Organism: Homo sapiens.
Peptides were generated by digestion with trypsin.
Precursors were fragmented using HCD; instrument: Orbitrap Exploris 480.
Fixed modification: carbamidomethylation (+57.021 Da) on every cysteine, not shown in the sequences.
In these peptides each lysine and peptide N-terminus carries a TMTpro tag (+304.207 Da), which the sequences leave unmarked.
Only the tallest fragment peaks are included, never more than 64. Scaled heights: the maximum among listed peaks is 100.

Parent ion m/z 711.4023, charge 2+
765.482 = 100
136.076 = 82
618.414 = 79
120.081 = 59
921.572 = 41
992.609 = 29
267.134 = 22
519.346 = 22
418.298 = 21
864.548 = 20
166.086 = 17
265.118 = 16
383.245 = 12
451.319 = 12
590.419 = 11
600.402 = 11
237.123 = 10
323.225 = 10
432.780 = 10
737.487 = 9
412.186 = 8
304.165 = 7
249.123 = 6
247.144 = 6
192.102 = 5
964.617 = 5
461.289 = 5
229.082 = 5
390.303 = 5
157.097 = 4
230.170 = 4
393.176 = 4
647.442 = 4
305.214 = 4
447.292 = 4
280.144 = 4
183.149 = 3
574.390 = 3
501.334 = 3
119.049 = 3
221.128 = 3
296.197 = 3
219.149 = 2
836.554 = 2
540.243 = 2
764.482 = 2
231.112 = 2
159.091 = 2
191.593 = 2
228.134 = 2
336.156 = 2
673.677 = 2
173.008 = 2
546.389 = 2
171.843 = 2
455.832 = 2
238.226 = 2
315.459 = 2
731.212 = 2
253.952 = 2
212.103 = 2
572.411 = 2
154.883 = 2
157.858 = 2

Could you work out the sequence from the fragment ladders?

The precursor, m/z 711.4023 with charge state 2+, has neutral mass 1420.790 Da.

b ions in order from the N-terminus, measured from a proton (1.007):
b1 418.298: +417.291 = L/I with the terminal +304.21
b2 519.346: +101.048 = T
b3 618.414: +99.068 = V
b4 765.482: +147.068 = F
b5 864.548: +99.066 = V
b6 921.572: +57.024 = G
b7 992.609: +71.037 = A
Last b -> MH+ - H2O (whole peptide): 411.18 = residues not identified by this step

Together the steps give LTVFVGA[gap 411.18], with each open stretch written as its mass. L is written for L/I.

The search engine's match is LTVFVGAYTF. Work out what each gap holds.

YTF weighs 411.179, for the gap of 411.18.
The peptide's calculated mass is 1420.793 Da.

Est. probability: 0.99
Identified fragments:
765.482,b4
136.076,imm. Y
618.414,b3
120.081,imm. F
921.572,b6
992.609,b7
267.134,y2
519.346,b2
418.298,b1
864.548,b5
166.086,y1
265.118,YT internal
590.419,a3
600.402,b3-H2O
237.123,YT-CO internal
737.487,a4
412.186,y3-H2O
304.165,FVG internal
249.123,y2-H2O
247.144,VF internal
964.617,a7
390.303,a1
157.097,VG internal
393.176,GAYT internal
305.214,tag ion
501.334,b2-H2O
219.149,VF-CO internal
836.554,a5
540.243,y5-H2O
228.134,VGA internal
336.156,AYT internal